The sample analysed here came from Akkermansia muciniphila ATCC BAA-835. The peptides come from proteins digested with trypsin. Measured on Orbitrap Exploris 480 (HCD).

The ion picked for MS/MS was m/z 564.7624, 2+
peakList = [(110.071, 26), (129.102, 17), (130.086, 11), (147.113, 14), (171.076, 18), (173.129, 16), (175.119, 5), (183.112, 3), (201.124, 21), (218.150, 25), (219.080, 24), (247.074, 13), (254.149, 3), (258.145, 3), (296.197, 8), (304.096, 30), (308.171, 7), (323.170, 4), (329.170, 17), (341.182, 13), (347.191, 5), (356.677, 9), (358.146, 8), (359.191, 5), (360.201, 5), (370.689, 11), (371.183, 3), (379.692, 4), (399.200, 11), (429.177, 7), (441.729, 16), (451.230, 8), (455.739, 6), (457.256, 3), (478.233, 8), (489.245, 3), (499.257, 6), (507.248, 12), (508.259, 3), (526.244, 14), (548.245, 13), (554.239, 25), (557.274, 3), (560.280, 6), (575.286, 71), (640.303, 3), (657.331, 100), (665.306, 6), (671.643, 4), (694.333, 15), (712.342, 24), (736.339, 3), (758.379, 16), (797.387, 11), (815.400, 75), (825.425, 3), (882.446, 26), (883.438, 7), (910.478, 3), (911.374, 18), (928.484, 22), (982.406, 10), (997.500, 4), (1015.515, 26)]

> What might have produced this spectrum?
DMGLHPMEAK
Assignment confidence: very strong, 99%
Other candidates: none in contention

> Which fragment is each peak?
imm H = 110.071, y1-H2O = 129.102, y1-NH3 = 130.086, y1 = 147.113, y2-NH3 = 201.124, y2 = 218.150, a2 = 219.080, b2 = 247.074, b3 = 304.096, GLH internal = 308.171, y3 = 347.191, y6++ = 356.677, PMEA internal = 429.177, y8++ = 441.729, y4 = 478.233, y9++ = 507.248, a5 = 526.244, b5 = 554.239, y5-H2O = 557.274, y5 = 575.286, y6-H2O = 694.333, y6 = 712.342, y7 = 825.425, y8 = 882.446, b8 = 911.374, b9 = 982.406
Probable co-eluting peptide: ISIGTPAENAR, 2+, precursor 564.80. Ions: y1 = 175.119, y3 = 360.201, y5 = 560.280, y6 = 657.331, y7 = 758.379, y8 = 815.400, y9 = 928.484, y10 = 1015.515